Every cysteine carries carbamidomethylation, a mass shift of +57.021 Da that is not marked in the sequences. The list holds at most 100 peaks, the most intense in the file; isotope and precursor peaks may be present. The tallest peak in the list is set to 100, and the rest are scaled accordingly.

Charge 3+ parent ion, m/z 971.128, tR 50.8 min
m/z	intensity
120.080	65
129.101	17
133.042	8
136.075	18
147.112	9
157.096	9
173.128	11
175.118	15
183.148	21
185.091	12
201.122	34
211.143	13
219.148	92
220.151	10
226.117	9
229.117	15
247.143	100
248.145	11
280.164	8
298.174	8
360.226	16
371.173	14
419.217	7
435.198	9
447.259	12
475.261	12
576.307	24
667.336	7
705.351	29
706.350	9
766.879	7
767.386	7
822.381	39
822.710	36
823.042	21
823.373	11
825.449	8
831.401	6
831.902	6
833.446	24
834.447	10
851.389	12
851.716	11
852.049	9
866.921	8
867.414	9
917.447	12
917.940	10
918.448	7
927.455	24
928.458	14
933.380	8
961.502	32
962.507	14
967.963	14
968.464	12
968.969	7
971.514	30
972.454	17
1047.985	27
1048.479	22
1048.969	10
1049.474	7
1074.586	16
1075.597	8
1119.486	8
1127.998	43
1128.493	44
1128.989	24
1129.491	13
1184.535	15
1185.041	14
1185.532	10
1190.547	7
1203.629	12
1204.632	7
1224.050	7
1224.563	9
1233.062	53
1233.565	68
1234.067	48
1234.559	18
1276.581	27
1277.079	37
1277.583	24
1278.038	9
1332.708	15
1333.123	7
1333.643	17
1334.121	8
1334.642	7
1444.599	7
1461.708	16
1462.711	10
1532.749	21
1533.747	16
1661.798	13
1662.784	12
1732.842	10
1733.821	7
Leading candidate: FVISPLCCTTAEAEEEIQKETGATAR [secure]
Formula: C122H199N33O45S2
Theoretical neutral mass: 2910.3739 Da
Share of listed intensity explained: 75%
Backbone bonds with an ion: 20 of 25
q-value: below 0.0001
Measured neutral mass: 2910.362 Da
Stretches of unproven order: F1-V2, G22-A25
Matched peaks:
y1+ 175.118
y5+ 475.261
y6+ 576.307
y7+ 705.351
y8+ 833.446
y9+ 961.502
y10+ 1074.586
y11+ 1203.629
y13+ 1461.708
y14+ 1532.749
y14++ 766.879
y15+ 1661.798
y15++ 831.401
y16+ 1732.842
y16++ 866.921
y17++ 917.447
y18++ 967.963
y19++ 1047.985
y20++ 1127.998
y21++ 1184.535
y22++ 1233.062
y23++ 1276.581
y23+++ 851.389
y24++ 1333.123
b2+ 247.143
b3+ 360.226
b4+ 447.259
y20-NH3++ 1119.486
y22-H2O++ 1224.050
a2+ 219.148
internal SP-CO 157.096
internal IS-CO 173.128
internal PL-CO 183.148
internal SP 185.091
internal IS 201.122
internal PL 211.143
internal ISP-H2O 280.164
internal ISP 298.174
internal PLC 371.173
imm F 120.080
imm C(cam) 133.042
a2+ isotope 220.151
b2+ isotope 248.145
y7+ isotope 706.350
y14++ isotope 767.386
y15++ isotope 831.902
y8+ isotope 834.447
y23+++ isotope 851.716
y23+++ 2nd isotope 852.049
y9+ isotope 962.507
y18++ isotope 968.464
y18++ 2nd isotope 968.969
y19++ isotope 1048.479
y10+ isotope 1075.597
y20++ isotope 1128.493
y20++ 2nd isotope 1128.989
y20++ 3rd isotope 1129.491
y21++ isotope 1185.041
y11+ isotope 1204.632
y22++ isotope 1233.565
y22++ 2nd isotope 1234.067
y22++ 3rd isotope 1234.559
y23++ isotope 1277.079
y23++ 2nd isotope 1277.583
y13+ isotope 1462.711
y14+ isotope 1533.747

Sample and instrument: For digestion, trypsin was used. Mass spectrometer Orbitrap Exploris 480, fragmentation HCD.